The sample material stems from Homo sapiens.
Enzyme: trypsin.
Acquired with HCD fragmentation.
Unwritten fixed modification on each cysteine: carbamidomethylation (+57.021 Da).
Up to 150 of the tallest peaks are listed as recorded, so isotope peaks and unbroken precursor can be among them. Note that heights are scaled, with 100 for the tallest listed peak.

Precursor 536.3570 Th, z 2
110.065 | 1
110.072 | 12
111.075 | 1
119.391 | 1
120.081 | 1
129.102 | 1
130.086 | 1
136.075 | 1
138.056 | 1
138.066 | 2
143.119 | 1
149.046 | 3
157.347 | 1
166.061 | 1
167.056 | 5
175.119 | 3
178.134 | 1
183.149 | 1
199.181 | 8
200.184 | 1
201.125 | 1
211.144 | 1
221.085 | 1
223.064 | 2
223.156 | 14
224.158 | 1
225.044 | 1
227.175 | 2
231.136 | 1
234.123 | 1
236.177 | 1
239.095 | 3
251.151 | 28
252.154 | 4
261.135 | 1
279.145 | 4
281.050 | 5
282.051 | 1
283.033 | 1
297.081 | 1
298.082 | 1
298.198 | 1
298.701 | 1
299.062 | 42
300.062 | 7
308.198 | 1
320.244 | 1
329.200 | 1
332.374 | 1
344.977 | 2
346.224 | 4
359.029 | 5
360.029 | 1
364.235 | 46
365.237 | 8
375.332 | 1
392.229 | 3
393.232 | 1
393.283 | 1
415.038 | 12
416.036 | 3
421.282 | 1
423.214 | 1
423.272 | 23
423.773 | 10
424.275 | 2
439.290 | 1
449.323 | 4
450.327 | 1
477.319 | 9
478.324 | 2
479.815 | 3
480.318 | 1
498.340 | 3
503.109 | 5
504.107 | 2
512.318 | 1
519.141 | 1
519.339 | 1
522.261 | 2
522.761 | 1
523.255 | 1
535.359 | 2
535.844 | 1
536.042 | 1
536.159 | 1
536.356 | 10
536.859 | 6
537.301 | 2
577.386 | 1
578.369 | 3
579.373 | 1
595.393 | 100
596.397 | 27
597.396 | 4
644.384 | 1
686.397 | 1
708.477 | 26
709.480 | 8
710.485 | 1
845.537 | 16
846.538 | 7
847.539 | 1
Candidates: {"IIHLPPLIR": 0.99}
Formula: C52H90N14O10; Theoretical neutral mass: 1070.6964 Da; Matched intensity: 75%; Taxon: Homo sapiens; Measured neutral mass: 1070.699 Da
Matched peaks: y5 = 595.39; b3 = 364.24; internal IH = 251.15; y5 M+1 = 596.40; y6 = 708.48; y7^2+ = 423.27; y7 = 845.54; internal IH-CO = 223.16; imm(H) = 110.07; y7^2+ M+1 = 423.77; p^2+ = 536.36; b4 = 477.32; y6 M+1 = 709.48; a2 = 199.18; b3 M+1 = 365.24; y7 M+1 = 846.54; p^2+ M+1 = 536.86; internal IH M+1 = 252.15; y5 M+2 = 597.40; a4 = 449.32; b3-H2O = 346.22; y1 = 175.12; y5-NH3 = 578.37; y4 = 498.34; y8^2+ = 479.82; b4 M+1 = 478.32; y7^2+ M+2 = 424.28; b2 = 227.18; y6 M+2 = 710.49; internal LPPL = 421.28; y8^2+ M+1 = 480.32; internal IH-CO M+1 = 224.16; y7 M+2 = 847.54; y5^2+ = 298.20; a4 M+1 = 450.33; a2 M+1 = 200.18; y5-NH3 M+1 = 579.37; imm(H) M+1 = 111.08; internal LPP = 308.20; y5^2+ M+1 = 298.70; internal LP-CO = 183.15; internal LP = 211.14